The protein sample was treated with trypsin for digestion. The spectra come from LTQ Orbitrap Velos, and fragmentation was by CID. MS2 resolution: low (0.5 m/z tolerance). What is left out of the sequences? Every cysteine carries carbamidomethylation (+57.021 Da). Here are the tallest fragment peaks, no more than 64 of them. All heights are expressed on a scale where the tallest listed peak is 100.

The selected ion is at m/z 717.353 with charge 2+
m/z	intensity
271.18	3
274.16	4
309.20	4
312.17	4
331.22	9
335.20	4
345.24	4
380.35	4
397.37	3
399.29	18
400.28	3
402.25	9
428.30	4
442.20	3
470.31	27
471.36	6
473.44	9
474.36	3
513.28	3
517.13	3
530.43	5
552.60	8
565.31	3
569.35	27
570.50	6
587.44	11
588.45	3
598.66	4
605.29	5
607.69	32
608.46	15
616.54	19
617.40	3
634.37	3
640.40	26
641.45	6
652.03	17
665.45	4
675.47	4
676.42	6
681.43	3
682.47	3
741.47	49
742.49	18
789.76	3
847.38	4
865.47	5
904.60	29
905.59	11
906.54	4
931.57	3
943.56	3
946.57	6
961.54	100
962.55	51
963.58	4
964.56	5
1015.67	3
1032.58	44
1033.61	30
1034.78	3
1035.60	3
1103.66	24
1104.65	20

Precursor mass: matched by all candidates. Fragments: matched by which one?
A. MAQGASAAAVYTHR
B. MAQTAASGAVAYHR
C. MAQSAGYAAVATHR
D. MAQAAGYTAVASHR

Answer: D
Matched ions (b and y): 8 for A, 8 for B, 7 for C and 21 for D.

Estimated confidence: 99%
What each peak is: 312.17 = y2, 331.22 = b3, 399.29 = y3, 400.28 = y3 isotope, 402.25 = b4, 470.31 = y4, 471.36 = y4 isotope, 473.44 = b5, 474.36 = b5 isotope, 513.28 = b6-NH3, 530.43 = b6, 552.60 = y11++, 569.35 = y5, 570.50 = y5 isotope, 616.54 = y12++, 640.40 = y6, 641.45 = y6 isotope, 652.03 = y13++, 676.42 = b7-NH3, 741.47 = y7, 742.49 = y7 isotope, 847.38 = b9-H2O, 865.47 = b9, 904.60 = y8, 905.59 = y8 isotope, 943.56 = y9-H2O, 946.57 = b10-H2O, 961.54 = y9, 962.55 = y9 isotope, 964.56 = b10, 1032.58 = y10, 1033.61 = y10 isotope, 1035.60 = b11, 1103.66 = y11, 1104.65 = y11 isotope